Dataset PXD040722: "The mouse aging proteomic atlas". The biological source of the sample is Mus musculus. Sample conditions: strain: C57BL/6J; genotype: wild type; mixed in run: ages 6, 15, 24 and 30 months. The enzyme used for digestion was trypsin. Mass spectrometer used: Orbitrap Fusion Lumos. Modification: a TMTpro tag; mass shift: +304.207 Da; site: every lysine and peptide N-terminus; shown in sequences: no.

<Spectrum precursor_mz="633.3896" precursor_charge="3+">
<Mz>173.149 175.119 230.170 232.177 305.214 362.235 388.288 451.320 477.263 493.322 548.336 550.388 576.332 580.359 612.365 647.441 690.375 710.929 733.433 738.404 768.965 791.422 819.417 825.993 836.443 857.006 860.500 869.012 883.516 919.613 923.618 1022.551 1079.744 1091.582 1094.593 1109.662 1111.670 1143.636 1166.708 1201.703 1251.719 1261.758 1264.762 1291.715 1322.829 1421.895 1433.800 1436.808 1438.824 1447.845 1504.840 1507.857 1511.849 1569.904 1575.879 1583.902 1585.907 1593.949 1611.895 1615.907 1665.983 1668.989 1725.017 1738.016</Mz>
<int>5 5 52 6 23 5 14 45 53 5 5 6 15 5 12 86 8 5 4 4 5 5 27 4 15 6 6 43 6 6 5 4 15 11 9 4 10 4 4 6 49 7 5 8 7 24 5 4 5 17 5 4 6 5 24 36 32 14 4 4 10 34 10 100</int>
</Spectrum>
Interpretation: GDVGGEKPVK
Probability: 0.99
Close rivals: nothing close
Modifications: only the fixed ones; Calculated mass: 1897.1454 Da; Error: +0.8 ppm; Share of listed intensity explained: 40%; Cleavages seen: 8 of 9; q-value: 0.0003; Precursor neutral mass: 1897.147 Da
Matched peaks: 647.441 y3 | 477.263 b2 | 1251.719 b7 | 451.320 y1 | 819.417 b6 | 1421.895 y8 | 305.214 tag ion | 1447.845 b9 | 576.332 b3 | 1079.744 y4 | 690.375 b5 | 1322.829 y7 | 550.388 y2 | 362.235 b1 | 768.965 y9++ | 791.422 a6 | 548.336 a3